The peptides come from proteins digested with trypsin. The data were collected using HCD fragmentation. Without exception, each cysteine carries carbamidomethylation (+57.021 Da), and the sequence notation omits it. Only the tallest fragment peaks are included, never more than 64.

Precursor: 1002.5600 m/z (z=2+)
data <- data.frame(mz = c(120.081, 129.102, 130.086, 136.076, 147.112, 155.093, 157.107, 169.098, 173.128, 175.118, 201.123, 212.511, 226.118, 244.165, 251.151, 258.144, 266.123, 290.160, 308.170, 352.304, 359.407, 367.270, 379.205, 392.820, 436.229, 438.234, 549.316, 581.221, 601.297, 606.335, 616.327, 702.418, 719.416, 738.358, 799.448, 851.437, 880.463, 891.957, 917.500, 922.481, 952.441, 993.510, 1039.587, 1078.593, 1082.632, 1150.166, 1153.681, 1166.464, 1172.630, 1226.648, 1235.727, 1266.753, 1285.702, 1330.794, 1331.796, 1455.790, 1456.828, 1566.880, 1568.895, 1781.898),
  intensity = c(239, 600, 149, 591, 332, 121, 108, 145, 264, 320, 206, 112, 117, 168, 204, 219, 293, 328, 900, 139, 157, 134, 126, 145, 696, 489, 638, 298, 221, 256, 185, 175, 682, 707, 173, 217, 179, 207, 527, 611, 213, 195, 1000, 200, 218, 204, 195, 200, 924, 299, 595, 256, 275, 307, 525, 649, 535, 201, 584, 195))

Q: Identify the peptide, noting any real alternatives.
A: GLHQLGLIHLAIHYYQK
Match probability: 99%

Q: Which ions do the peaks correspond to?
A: y1-H2O (129.102) | y1-NH3 (130.086) | imm(Y) (136.076) | y1 (147.112) | int LH (251.151) | y2-NH3 (258.144) | int HQ (266.123) | b3-H2O (290.160) | b3 (308.170) | int LHQ (379.205) | b4 (436.229) | y3 (438.234) | b5 (549.316) | y4 (601.297) | b6 (606.335) | b13²⁺ (702.418) | b7 (719.416) | y5 (738.358) | y6 (851.437) | y15²⁺ (917.500) | y7 (922.481) | b10 (1082.632) | b11 (1153.681) | y9 (1172.630) | b12 (1266.753) | y10 (1285.702) | y12 (1455.790) | b14 (1566.880) | y13 (1568.895)

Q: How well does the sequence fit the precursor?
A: The error is -2.5 ppm, given a calculated m/z of 1002.5625.

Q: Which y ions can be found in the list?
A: y1, y3, y4, y5, y6, y7, y9, y10, y12, y13 and y15.